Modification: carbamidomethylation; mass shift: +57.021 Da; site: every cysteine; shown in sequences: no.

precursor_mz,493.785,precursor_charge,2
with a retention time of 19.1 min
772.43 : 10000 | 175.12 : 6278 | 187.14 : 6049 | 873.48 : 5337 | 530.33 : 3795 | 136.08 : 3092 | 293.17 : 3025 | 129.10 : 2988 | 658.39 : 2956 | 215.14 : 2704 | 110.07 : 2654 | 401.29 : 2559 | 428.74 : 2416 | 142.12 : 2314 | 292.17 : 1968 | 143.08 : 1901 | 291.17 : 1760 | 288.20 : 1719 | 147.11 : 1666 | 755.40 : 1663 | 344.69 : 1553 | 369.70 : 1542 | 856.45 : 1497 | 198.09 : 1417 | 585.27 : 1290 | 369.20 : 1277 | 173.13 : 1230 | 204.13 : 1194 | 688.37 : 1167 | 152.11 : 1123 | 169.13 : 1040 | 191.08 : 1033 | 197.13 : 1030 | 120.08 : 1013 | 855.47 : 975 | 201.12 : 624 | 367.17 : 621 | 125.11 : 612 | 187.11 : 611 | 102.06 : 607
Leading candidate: LTNQELLR, probability 99%
Intensity explained: 53%; From protein: Transmembrane protein 214 (TMEM214, Q6NUQ4); Position in protein: 445-452; Species: Homo sapiens
Fragment matches:
imm(E)	102.06
y1	175.12
a2	187.14
b2-H2O	197.13
b2	215.14
y2	288.20
y3	401.29
y4	530.33
y5	658.39
y6-NH3	755.40
y6	772.43
y7-H2O	855.47
y7-NH3	856.45
y7	873.48

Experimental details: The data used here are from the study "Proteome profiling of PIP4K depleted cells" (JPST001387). organism=Homo sapiens. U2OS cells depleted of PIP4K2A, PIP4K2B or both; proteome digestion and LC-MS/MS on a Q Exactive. The sample: strain: U2OS; material: cells. The enzyme used for digestion was trypsin. Measured on Q Exactive.